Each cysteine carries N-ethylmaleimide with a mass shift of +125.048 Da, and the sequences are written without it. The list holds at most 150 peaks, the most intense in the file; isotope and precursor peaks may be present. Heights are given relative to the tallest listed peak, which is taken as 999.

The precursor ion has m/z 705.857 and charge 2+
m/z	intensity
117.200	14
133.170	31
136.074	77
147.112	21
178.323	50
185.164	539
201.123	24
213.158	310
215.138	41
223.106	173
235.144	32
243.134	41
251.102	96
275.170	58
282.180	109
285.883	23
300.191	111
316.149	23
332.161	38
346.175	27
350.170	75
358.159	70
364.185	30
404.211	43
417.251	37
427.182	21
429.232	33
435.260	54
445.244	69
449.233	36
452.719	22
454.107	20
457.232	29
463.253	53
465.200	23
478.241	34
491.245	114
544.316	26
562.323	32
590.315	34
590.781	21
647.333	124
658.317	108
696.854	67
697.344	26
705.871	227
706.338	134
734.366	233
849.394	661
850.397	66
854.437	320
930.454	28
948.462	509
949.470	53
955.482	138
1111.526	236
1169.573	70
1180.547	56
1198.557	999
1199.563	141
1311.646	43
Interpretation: VLSYVDSGVSEGAK
Certainty: very high
Modified residues: none
Intensity explained: 78%
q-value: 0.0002
Precursor neutral mass: 1409.699 Da
Residues the ladder does not order: G12-A13
Fragment annotation:
* 136.074 = immonium Y
* 147.112 = y_1
* 185.164 = a_2
* 201.123 = y_2-NH3
* 213.158 = b_2
* 223.106 = internal SY-CO
* 251.102 = internal SY
* 275.170 = y_3
* 282.180 = b_3-H2O
* 300.191 = b_3
* 316.149 = internal VSE
* 332.161 = internal SYV-H2O
* 346.175 = internal LSY-H2O
* 350.170 = internal SYV
* 364.185 = internal LSY
* 404.211 = y_4
* 435.260 = a_4
* 445.244 = b_4-H2O
* 463.253 = b_4
* 465.200 = internal SYVD
* 491.245 = y_5
* 544.316 = b_5-H2O
* 562.323 = b_5
* 590.315 = y_6
* 590.781 = y_12-H2O++
* 647.333 = y_7
* 696.854 = precursor-H2O++
* 697.344 = precursor-NH3++
* 734.366 = y_8
* 849.394 = y_9
* 850.397 = y_9 isotope
* 930.454 = y_10-H2O
* 948.462 = y_10
* 949.470 = y_10 isotope
* 1111.526 = y_11
* 1180.547 = y_12-H2O
* 1198.557 = y_12
* 1199.563 = y_12 isotope
* 1311.646 = y_13

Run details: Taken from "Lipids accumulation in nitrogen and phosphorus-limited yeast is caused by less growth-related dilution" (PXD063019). Species listed for the study: Yarrowia lipolytica and Rhodotorula toruloides. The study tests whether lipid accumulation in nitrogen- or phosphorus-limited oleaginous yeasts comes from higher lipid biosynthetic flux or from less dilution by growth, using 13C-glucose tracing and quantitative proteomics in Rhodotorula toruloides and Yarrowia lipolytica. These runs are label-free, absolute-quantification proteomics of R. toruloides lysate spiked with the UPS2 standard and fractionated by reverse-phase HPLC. The sample: strain: IFO0880; material: cells; method: label-free data-dependent acquisition, Orbitrap Fusion Lumos. Enzyme used for proteolysis: trypsin. Dissociation method: HCD.